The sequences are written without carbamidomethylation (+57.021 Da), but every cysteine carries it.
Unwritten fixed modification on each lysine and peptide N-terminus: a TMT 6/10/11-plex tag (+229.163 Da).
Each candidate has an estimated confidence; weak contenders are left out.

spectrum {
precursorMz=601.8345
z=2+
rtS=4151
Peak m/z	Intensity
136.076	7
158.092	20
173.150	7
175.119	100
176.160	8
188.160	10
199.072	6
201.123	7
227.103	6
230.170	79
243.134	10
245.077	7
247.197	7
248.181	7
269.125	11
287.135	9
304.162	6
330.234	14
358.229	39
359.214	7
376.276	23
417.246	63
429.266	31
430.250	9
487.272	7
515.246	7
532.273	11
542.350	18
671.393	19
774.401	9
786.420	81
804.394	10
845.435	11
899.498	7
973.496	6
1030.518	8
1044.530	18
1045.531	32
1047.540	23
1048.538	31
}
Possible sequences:
  QALEDLER (99%)
Modifications: only the fixed ones | Chemical formula: C48[13C]4H88N13[15N]O18 | Mass error: +3.2 ppm | Bond coverage: 7 of 7 | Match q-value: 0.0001 | Order not fixed by the main ion series: none
Matched peaks: 158.092 -> y1-NH3 | 175.119 -> y1 | 230.170 -> cleaved tag | 243.134 -> internal LE | 245.077 -> internal ED | 287.135 -> y2-NH3 | 304.162 -> y2 | 330.234 -> a1 | 358.229 -> b1 | 417.246 -> y3 | 429.266 -> b2 | 515.246 -> y4-NH3 | 532.273 -> y4 | 542.350 -> b3 | 671.393 -> b4 | 774.401 -> y6 | 786.420 -> b5 | 845.435 -> y7 | 899.498 -> b6

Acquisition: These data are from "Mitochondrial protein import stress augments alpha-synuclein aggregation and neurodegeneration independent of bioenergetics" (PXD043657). Material from Mus musculus was analysed. Sample conditions: material: spinal cord, Triton X-100 insoluble fraction; extract: 0.5% Triton X-100 insoluble fraction. Proteolysis: trypsin. Instrument = Orbitrap Fusion Lumos.